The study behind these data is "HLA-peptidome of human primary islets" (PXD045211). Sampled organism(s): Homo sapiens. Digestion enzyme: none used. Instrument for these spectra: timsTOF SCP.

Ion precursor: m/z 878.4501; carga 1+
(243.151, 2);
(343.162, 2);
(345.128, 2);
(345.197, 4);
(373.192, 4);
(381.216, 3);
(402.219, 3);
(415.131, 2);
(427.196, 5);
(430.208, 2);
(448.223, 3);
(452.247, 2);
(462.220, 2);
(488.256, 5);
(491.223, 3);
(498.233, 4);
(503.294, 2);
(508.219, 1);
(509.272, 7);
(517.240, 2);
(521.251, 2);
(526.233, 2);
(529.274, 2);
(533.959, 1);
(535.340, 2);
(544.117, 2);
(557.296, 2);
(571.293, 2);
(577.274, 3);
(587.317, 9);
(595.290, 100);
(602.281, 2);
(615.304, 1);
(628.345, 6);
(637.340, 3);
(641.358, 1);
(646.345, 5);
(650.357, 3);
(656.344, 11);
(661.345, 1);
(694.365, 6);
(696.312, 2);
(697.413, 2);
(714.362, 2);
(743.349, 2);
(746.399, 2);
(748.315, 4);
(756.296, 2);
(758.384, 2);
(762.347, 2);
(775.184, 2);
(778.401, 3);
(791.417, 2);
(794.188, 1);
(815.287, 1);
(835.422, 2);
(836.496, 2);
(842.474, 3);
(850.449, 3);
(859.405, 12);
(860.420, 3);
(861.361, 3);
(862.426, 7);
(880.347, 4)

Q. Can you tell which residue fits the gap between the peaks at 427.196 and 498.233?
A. Gap: 71.037 | Match: alanine (A) | Residue mass: 71.037

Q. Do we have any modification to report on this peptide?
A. Nope.

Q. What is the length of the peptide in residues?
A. Its length is 9 residues.

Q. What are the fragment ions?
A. 373.19: internal PAGF, 381.22: b4, 427.20: y4, 430.21: internal PAGFG, 452.25: b5, 498.23: y5, 509.27: b6, 595.29: y6, 628.35: a7, 656.34: b7, 694.37: y7, 791.42: y8, 860.42: prec-H2O

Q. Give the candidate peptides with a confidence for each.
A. SPVPAGFGF
Match confidence: very high
Alternatives: none

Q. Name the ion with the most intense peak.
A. m/z 595.290 = y6; the last 6 residues (PAGFGF), charge 1+.

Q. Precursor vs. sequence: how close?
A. Theory gives m/z 878.4407; the error is then +10.7 ppm.

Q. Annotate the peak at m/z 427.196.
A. m/z 427.196 is y4: the last 4 residues (GFGF), charge 1+.